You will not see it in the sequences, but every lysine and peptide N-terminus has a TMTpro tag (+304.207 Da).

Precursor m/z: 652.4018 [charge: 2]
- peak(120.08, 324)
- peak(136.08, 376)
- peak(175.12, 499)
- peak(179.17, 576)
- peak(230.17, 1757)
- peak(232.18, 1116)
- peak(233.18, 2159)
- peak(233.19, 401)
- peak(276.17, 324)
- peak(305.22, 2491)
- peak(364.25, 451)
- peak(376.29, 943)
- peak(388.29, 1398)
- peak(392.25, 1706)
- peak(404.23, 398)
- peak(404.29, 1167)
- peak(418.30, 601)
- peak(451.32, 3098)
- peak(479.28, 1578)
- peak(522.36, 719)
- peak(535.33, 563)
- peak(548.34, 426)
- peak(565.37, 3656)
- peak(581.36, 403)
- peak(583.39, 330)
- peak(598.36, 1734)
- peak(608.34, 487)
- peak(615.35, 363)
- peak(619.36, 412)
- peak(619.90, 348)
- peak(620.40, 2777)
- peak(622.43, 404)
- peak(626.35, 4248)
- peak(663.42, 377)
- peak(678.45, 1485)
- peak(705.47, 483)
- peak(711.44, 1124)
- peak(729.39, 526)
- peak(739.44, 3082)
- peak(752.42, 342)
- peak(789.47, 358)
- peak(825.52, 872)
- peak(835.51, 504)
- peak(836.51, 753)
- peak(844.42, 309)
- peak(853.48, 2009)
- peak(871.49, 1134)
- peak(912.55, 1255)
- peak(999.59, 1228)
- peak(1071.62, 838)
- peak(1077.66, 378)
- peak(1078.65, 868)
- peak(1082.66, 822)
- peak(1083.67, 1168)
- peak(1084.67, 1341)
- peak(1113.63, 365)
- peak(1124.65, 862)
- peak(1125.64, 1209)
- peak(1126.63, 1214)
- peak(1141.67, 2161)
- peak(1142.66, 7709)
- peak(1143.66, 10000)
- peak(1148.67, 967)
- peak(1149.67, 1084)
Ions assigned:
  451.32 y_1 +K
  565.37 y_3 +GG
  678.45 y_4 +I
  825.52 y_5 +F
  912.55 y_6 +S
  392.25 b_1 +S
  479.28 b_2 +S
  626.35 b_3 +F
  739.44 b_4 +I
  853.48 b_6 +GG
  548.34 y_3-NH3
  608.34 b_3-H2O
  364.25 a_1
  598.36 a_3
  711.44 a_4
  120.08 F immonium
  305.22 whole tag
Shortlist:
#1 SSFIGGK (moderate)
Observed mass: 1302.789 Da

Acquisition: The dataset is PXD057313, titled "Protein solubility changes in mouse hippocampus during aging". Sample: Mus musculus. Sample details: run type: fraction series; material: hippocampus; fraction: 11. The sample was digested using trypsin. Recorded with HCD fragmentation (instrument: Orbitrap Exploris 480).